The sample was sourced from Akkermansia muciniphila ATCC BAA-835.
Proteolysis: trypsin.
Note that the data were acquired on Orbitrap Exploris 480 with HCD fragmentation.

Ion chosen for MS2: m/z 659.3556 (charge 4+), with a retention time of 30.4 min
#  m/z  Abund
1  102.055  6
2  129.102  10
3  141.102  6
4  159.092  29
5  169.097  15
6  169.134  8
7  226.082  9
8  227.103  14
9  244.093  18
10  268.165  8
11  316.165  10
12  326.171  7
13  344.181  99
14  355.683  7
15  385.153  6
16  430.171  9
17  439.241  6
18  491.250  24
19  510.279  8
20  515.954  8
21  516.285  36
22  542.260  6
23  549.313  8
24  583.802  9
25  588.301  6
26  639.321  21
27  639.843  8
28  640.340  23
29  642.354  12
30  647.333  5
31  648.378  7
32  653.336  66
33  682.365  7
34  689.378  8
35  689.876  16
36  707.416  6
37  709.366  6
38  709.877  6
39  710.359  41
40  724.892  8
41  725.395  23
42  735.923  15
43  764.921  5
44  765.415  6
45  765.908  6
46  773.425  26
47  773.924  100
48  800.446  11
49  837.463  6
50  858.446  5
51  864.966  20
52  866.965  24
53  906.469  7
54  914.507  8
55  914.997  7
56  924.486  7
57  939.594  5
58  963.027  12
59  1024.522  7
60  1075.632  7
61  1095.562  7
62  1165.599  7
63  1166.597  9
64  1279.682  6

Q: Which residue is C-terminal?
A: Arginine, R.

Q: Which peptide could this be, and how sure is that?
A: RGPQAEAPVEEGPQLAEKVVFINR
P(correct): 0.99

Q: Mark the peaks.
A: b7 at 710.359 | b6 at 639.321 | y15²⁺ at 864.966 | y13²⁺ at 735.923 | y17²⁺ at 963.027 | y17³⁺ at 642.354 | y14²⁺ at 800.446 | int(APV) at 268.165 | y4 at 549.313 | y16²⁺ at 914.507 | b5 at 510.279 | b7²⁺ at 355.683 | y9 at 1075.632 | y5 at 648.378 | int(PVE) at 326.171 | a7 at 682.365 | b9 at 906.469 | imm. E at 102.055 | y12²⁺ at 707.416 | b4 at 439.241
Apparently also in the isolation window: QDWPAVIAAADKYRENK, charge 3, m/z 659.01; its peaks: b2 at 244.093 | b3 at 430.171 | y5 at 709.366 | y6 at 837.463 | y10 at 1165.599